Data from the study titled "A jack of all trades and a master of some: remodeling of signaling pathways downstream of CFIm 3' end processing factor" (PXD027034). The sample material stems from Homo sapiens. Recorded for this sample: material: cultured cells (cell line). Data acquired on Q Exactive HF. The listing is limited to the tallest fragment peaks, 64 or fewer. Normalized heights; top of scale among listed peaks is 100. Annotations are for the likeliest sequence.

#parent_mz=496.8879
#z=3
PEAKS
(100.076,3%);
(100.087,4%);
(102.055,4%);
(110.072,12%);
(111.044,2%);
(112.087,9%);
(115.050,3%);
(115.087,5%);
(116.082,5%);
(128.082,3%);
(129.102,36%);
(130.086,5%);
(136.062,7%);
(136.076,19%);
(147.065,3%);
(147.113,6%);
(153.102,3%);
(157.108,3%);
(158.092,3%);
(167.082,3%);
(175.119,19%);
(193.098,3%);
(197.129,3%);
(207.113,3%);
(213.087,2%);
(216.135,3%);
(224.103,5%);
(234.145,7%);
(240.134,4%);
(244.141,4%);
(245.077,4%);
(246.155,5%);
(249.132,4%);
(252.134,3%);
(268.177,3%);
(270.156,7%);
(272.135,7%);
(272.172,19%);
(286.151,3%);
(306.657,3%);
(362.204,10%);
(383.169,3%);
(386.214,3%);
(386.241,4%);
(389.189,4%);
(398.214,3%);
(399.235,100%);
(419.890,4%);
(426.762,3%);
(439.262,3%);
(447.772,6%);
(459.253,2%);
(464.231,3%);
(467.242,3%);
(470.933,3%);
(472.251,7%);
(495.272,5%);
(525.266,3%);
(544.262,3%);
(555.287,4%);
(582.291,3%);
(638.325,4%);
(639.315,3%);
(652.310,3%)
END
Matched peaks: none made
Peptide candidates: not identified
Observed mass: 1487.642 Da